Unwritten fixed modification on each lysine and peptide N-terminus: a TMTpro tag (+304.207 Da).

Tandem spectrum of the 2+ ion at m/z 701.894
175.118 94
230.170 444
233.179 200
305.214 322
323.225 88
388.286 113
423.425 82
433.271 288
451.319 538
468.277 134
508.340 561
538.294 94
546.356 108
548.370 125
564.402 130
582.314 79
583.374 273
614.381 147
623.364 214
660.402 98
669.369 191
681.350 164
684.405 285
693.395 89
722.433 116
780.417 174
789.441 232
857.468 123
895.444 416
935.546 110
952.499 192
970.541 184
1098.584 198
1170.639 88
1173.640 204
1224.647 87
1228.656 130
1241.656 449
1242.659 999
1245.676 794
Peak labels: 451.32 y1 +K | 508.34 y2 +G | 623.36 y3 +D | 722.43 y4 +V | 681.35 b3 +GW[Trp->Kynurenin]E | 780.42 b4 +V | 895.44 b5 +D | 305.21 whole tag
Top candidate: GW[Trp->Kynurenin]EVDGK
Reliability: probable
Alternatives: none close
PTMs: oxidation to kynurenine on W2
Elemental formula: C50[13C]14H101N11[15N]4O19
Explained intensity: 27%
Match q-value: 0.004
Protein: Starch-binding domain-containing protein 1 (Stbd1, Q8C7E7)
Protein's organism: Mus musculus
Observed mass: 1401.773 Da
Order not shown by the fragments: G1-E3

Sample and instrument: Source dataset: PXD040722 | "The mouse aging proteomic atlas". Sample organism: Mus musculus. Experimental condition: strain: C57BL/6J; genotype: wild type; mixed in run: ages 6, 15, 24 and 30 months. Proteolytic enzyme: trypsin. Recorded on Orbitrap Fusion Lumos.